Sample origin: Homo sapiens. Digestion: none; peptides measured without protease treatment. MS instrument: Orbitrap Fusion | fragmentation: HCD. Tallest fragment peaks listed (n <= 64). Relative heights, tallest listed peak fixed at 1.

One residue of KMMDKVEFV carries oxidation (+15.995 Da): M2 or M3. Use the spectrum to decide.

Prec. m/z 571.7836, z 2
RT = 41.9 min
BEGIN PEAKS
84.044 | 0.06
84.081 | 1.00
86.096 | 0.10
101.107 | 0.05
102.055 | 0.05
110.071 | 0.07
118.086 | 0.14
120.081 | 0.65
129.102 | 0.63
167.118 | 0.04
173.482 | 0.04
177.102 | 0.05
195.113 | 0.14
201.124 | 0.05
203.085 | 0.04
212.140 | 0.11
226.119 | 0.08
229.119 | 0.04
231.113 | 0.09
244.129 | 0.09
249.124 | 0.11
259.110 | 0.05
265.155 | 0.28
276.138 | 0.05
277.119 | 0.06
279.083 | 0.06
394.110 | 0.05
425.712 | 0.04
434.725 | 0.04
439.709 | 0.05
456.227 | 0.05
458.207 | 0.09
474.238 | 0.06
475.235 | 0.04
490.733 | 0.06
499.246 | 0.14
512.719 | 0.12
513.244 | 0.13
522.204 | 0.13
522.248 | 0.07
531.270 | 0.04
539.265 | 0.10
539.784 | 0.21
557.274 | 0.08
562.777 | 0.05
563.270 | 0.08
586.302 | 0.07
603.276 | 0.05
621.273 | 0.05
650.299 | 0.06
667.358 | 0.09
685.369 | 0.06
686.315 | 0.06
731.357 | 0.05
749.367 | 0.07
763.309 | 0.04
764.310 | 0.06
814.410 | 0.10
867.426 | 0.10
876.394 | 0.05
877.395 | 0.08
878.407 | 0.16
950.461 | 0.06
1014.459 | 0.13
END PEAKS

It is on M2, making the peptide KM[Oxidation]MDKVEFV. Ion evidence (b2 at 276.138 and y7 at 867.426) fits M2, not M3.

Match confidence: confident, 99%
Annotated peaks: Imm-E-H2O 84.04; Imm-K-NH3 84.08; a1 101.11; Imm-E 102.06; y1 118.09; Imm-F 120.08; b2-CH4SO 212.14; b2-NH3 259.11; y2 265.16; b2 276.14; int. M[Oxidation]MD 394.11; b7²⁺ 439.71; b4-CH4SO 458.21; int. MDKV 474.24; b8²⁺ 513.24; b4 522.20; precursor-CH4SO²⁺ 539.78; precursor-H2O²⁺ 562.78; precursor-NH3²⁺ 563.27; b5-CH4SO 586.30; b5 650.30; b6-CH4SO 685.37; b6-H2O 731.36; b6 749.37; b7-CH4SO 814.41; y7 867.43; b7 878.41; y8-CH4SO 950.46; y8 1014.46